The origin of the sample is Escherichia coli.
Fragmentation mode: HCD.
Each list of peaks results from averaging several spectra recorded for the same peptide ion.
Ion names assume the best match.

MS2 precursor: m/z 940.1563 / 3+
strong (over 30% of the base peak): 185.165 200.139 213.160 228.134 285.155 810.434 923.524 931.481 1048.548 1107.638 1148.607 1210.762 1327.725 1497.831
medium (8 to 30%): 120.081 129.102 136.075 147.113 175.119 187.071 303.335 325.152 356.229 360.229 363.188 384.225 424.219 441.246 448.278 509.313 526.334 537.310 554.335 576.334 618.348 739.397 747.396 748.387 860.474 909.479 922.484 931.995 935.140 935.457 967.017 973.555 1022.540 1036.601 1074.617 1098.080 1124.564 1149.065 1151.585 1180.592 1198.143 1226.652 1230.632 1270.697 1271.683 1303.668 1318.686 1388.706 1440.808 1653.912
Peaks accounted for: {"147.113": "y1", "363.188": "y3", "618.348": "y6", "747.396": "y7", "860.474": "y8", "973.555": "y9", "1074.617": "y10", "1318.686": "y12", "1180.592": "y21^2+", "1303.668": "y23^2+", "213.160": "b2", "360.229": "b3", "129.102": "y1-H2O", "185.165": "a2", "120.081": "imm F", "748.387": "y7 M+1"}
Possible peptides: {"IVFVDVRPDTMNIDETLIEAAITDK": 0.70, "IVFVDVRPDTMNIN[+0.9840]ETLIEAAITDK": 0.10, "IVFVDVRPDTMN[+0.9840]INETLIEAAITDK": 0.05}